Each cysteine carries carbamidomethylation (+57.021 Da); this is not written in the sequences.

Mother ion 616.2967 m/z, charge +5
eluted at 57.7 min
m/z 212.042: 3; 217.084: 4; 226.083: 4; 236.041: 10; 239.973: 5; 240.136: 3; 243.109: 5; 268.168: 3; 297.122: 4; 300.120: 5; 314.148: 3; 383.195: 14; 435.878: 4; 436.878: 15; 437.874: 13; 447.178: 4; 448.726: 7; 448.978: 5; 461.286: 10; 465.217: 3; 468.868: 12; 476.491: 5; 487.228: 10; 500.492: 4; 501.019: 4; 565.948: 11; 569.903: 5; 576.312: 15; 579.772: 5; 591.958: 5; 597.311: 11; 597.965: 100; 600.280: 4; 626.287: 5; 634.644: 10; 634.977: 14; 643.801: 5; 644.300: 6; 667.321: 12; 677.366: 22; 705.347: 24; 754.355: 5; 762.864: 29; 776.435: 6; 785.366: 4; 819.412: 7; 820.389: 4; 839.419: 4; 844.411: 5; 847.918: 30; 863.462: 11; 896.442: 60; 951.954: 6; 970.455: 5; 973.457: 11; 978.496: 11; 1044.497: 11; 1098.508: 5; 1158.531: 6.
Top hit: TSEEKPTAEANQPGLDSESKDSVTDSAKR
Confidence in the match: 99%
Other candidates: -
Modified residues: none
Backbone bonds with an ion: 17 of 28
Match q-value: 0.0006
Marked peaks: internal-SE = 217.084, internal-NQ = 243.109, internal-PGL = 268.168, b3-H2O = 300.120, internal-ANQ = 314.148, internal-PGLD = 383.195, b4 = 447.178, y4 = 461.286, b9++ = 487.228, y5 = 576.312, b11++ = 579.772, y11++ = 597.311, y17+++ = 597.965, b12++ = 643.801, b12++ iso1 = 644.300, y6 = 677.366, y13++ = 705.347, y14-NH3++ = 754.355, y14++ = 762.864, y7 = 776.435, y15++ = 819.412, y16-NH3++ = 839.419, b8 = 844.411, y16++ = 847.918, y8 = 863.462, y17++ = 896.442, y18-NH3++ = 951.954, b9 = 973.457, y9 = 978.496, b10 = 1044.497, b11 = 1158.531

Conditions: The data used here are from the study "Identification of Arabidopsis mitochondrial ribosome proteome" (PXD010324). The origin of the sample is Arabidopsis thaliana. Experimental condition: material: purified mitochondria from flowers; dose: 100 mM KCl. The digesting enzyme was trypsin. Instrument for these spectra: Q Exactive.